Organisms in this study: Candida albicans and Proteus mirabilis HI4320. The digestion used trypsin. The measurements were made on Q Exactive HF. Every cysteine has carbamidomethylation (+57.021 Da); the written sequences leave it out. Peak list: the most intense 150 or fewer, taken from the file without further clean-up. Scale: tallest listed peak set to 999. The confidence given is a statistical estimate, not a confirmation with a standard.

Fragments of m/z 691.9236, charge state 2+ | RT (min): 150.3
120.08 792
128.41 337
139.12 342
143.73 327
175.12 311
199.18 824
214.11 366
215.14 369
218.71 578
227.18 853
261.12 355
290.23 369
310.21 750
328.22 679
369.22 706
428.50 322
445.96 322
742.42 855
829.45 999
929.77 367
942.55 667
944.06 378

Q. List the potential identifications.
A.
  LLTLLSPYLPPR, probability 0.99

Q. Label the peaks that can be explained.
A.
- 175.12: y1+
- 199.18: a2+
- 215.14: internal-LT
- 227.18: b2+
- 261.12: internal-PY
- 310.21: b3-H2O+
- 328.22: b3+
- 369.22: y3+
- 742.42: y6+
- 829.45: y7+
- 942.55: y8+

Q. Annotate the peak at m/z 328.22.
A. It is b3+ at m/z 328.22: the first 3 residues (LLT), charge 1+.